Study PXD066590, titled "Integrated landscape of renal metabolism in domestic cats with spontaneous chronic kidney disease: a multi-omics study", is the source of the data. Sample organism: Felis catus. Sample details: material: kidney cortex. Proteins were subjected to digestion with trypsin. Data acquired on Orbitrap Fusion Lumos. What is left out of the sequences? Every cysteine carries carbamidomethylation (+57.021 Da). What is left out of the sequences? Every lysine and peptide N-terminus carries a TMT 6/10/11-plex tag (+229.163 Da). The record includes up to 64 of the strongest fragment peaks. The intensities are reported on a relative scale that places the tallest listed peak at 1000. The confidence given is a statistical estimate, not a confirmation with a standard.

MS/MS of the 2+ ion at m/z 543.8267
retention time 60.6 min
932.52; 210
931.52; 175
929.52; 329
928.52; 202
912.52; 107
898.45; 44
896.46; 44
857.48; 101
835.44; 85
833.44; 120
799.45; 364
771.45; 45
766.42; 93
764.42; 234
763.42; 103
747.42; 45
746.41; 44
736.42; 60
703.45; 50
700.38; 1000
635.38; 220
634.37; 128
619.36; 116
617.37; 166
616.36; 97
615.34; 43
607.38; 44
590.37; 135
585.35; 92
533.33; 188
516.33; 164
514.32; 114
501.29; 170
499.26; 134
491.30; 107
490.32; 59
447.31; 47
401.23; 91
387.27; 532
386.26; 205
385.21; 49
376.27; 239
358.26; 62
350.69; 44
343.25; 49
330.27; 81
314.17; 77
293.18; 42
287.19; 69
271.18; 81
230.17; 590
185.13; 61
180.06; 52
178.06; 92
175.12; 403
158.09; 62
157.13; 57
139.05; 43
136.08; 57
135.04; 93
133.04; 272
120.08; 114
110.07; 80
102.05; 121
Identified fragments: [(175.12, "y1 +R"), (387.27, "y3 +VI"), (287.19, "b1 +G"), (401.23, "b2 +N"), (514.32, "b3 +L"), (585.35, "b4 +A"), (700.38, "b5 +N[Deamidated]"), (799.45, "b6 +V"), (912.52, "b7 +I"), (158.09, "y1-17"), (271.18, "y2-17"), (771.45, "a6"), (230.17, "tag ion")]
Likeliest peptide: GNLAN[Deamidated]VIR (very high)
Chemical formula: C44[13C]4H84N13[15N]O14; Theoretical neutral mass: 1085.6396 Da; Precursor mass error: -0.7 ppm; Explained intensity: 39%; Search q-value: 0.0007